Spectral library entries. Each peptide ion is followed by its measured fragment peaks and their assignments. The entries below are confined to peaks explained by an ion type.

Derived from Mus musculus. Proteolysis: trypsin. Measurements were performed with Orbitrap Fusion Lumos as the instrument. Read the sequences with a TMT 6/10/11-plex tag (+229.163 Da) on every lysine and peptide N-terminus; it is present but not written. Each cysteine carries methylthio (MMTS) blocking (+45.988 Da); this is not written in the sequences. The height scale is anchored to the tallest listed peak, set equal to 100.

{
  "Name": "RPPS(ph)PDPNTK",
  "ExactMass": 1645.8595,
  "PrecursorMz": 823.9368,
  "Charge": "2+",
  "MZ": [230.1698,376.2752,386.2708,477.3225,582.3166,649.3976,670.4073,688.4182,774.9473,814.9324,861.4764,900.4971,959.4525,969.5181,1163.6234,1261.6005],
  "height": [9,3,17,2,2,19,3,42,100,2,17,10,7,4,5,2],
  "label": ["cleaved tag","y1+","b1+","y2+","y9-H3PO4++","b4-H3PO4+","y4-H2O+","y4+","precursor-H3PO4++","precursor-H2O++","b6-H3PO4+","y6+","b6+","y7-H3PO4+","y9-H3PO4+","y9+"]
}
Estimated confidence: confident, 99%

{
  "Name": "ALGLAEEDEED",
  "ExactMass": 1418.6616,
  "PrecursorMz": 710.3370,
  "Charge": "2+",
  "MZ": [102.0547,134.0445,173.0917,201.0865,230.1697,231.0971,241.0814,245.0763,259.0920,263.0869,273.2119,301.2070,330.1293,374.1188,386.2960,414.2908,445.1559,471.3121,556.4012,584.3961,627.4382,655.4331,756.4810,784.4755,885.5225,895.5079,913.5173,1010.5341,1028.5438,1129.5916,1139.5776,1157.5862],
  "height": [31,16,3,12,14,5,23,84,15,7,5,17,3,15,4,21,5,41,18,100,7,100,11,79,9,3,35,5,69,11,2,19],
  "label": ["imm E","y1+","internal AE-CO","internal AE","cleaved tag","internal EE-CO","internal EE-H2O","y2-H2O+","internal EE","y2+","a1+","b1+","internal AEE","y3-H2O+","a2+","b2+","internal AEED","b3+","a4+","b4+","a5+","b5+","a6+","b6+","a7+","b7-H2O+","b7+","b8-H2O+","b8+","a9+","b9-H2O+","b9+"]
}
Estimated confidence: confident, 99%

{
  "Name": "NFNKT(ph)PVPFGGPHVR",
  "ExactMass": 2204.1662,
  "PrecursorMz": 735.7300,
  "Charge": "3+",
  "MZ": [175.1186,230.1698,344.2128,433.7346,463.2862,481.7943,491.2787,508.3005,523.3127,571.8391,593.2821,605.3215,621.3735,622.3425,670.3621,670.8639,703.0699,730.0591,769.4088,800.4540,849.4381,866.4617,965.5298,966.5272,1045.5586,1062.5824,1145.6190],
  "height": [11,19,8,3,3,9,4,3,100,8,4,5,13,6,4,4,37,5,4,2,7,47,3,3,3,57,3],
  "label": ["y1+","cleaved tag","b1+","y8++","a2+","b4++","b2+","y4+","b5-H3PO4++","b6-H3PO4++","internal PFGGPH","b3+","b7-H3PO4++","y6+","b7++","b7++ iso1","precursor-H3PO4+++","precursor-NH3+++","y7+","b11-H3PO4++","b11++","y8+","y9+","y9+ iso1","y10-NH3+","y10+","y11-H3PO4+"]
}
Estimated confidence: confident, 99%

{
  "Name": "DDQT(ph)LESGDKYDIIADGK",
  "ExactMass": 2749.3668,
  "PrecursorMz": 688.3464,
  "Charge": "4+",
  "MZ": [102.0547,230.1699,376.2751,433.2967,460.2236,530.3135,548.3237,588.2819,619.3609,636.3550,671.3199,732.4446,751.3823,765.3952,784.4033,814.3863,826.9641,870.4825,904.4409,913.4478,935.0031,953.4283,960.9835,1009.9708,1011.4229],
  "height": [10,42,37,92,21,8,71,17,100,16,51,27,8,8,35,7,7,22,91,17,10,61,32,17,9],
  "label": ["imm E","cleaved tag","y1+","y2+","b2+","y3-H2O+","y3+","b3+","y4+","internal DKY","b4-H3PO4+","y5+","internal DKYD","b10-H3PO4++","b5-H3PO4+","b10++","y11++","y12++","b12-H3PO4++","b6-H3PO4+","y13++","b12++","b13-H3PO4++","b13++","b6+"]
}
Estimated confidence: confident, 99%